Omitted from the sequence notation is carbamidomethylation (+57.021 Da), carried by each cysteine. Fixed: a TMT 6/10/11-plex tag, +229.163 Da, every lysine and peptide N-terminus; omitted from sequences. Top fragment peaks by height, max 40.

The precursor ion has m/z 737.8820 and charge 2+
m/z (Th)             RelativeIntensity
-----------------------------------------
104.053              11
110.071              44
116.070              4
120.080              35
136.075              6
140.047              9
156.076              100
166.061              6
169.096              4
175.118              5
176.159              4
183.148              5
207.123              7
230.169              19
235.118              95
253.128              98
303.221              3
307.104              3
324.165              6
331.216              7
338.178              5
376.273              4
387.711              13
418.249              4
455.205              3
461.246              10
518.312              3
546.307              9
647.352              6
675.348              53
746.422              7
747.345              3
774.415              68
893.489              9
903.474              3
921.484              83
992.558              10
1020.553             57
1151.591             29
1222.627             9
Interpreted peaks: 156.076 = y1 +H | 253.128 = y2 +P | 324.165 = y3 +A | 455.205 = y4 +M | 331.216 = b1 +T | 418.249 = b2 +S | 546.307 = b3 +Q | 675.348 = b4 +E | 774.415 = b5 +V | 921.484 = b6 +F | 1020.553 = b7 +V | 1151.591 = b8 +M | 1222.627 = b9 +A | 235.118 = y2-H2O | 903.474 = b6-H2O | 303.221 = a1 | 518.312 = a3 | 647.352 = a4 | 746.422 = a5 | 893.489 = a6 | 992.558 = a7 | 169.096 = int(AP) | 104.053 = immonium M | 110.071 = immonium H | 120.080 = immonium F | 230.169 = cleaved tag
Likeliest peptide: TSQEVFVMAPH (99%)
Chemical formula: C63[13C]4H104N15[15N]O19S
Precursor mass error: +0.4 ppm
Explained intensity: 90%
Protein: Vitellogenin (NEMVEDRAFT_v1g205229, A7S177)
Position in protein: 1014-1024
Precursor neutral mass: 1473.749 Da

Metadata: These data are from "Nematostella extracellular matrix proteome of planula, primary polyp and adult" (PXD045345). organism=Nematostella vectensis. Conditions of this sample: material: decellularized mesoglea (extracellular matrix). Proteins were subjected to digestion with trypsin. Data were collected on Q Exactive.